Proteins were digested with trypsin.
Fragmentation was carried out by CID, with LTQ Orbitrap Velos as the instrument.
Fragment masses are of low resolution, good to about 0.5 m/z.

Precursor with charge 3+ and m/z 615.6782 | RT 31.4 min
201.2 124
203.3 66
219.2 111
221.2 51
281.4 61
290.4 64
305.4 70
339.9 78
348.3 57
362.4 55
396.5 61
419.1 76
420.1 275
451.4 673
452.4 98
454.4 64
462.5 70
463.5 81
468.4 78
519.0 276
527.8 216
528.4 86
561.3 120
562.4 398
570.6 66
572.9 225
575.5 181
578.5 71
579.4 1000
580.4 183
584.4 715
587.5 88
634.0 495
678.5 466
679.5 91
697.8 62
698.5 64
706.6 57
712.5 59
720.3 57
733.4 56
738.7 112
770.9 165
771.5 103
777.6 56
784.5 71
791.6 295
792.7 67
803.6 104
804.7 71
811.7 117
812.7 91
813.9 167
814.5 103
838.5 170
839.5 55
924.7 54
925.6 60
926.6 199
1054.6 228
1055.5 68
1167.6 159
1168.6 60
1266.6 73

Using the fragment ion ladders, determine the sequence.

Precursor m/z = 615.6782, charge = 3+, neutral mass = 1844.013 Da.

y series (read from the C-terminus; start 19.018, water plus a proton):
y1 451.4: +432.4 = K(+304.21)
y2 579.4: +128.0 = Q
y3 678.5: +99.1 = V
y4 791.6: +113.1 = L/I
Remaining mass between the last y ion and MH+: 1053.4 = unidentified residues

Series: b; read from: N-terminus; start: a proton (1.007):
b 838.5: +837.5 = unidentified residues
b 925.6: +87.1 = S
b 1054.6: +129.0 = E
b 1167.6: +113.0 = L/I
b 1266.6: +99.0 = V
Mass difference, last b ion to MH+ minus H2O: 560.4 = perhaps K(+304.21) + Q (order unknown)

These singly charged ions give only part of the sequence: <837.5>SELVQK(itraq8). Read L as L or I.

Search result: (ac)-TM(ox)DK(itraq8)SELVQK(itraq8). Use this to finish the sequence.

(ac)-TM(ox)DK(itraq8) accounts for the 837.5 gap (calc. 837.421).
The whole peptide comes to 1844.017 Da, against 1844.013 measured.

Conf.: almost certain, 99%
Peak assignments: 579.4 y2; 584.4 b7(2+); 451.4 y1; 634.0 b8(2+); 678.5 y3; 562.4 y2-NH3 or y9-H2O(3+); 791.6 y4; 420.1 b4(2+); 1054.6 b6; 527.8 b6(2+); 580.4 y2+i; 575.5 b7-H2O(2+); 838.5 b4; 1167.6 b7; 452.4 y1+i; 679.5 y3+i; 463.5 b5(2+); 339.9 y3(2+); 1266.6 b8; 1055.5 b6+i; 792.7 y4+i; 454.4 b5-H2O(2+); 290.4 y2(2+); 396.5 y4(2+); 1168.6 b7+i; 925.6 b5; 839.5 b4+i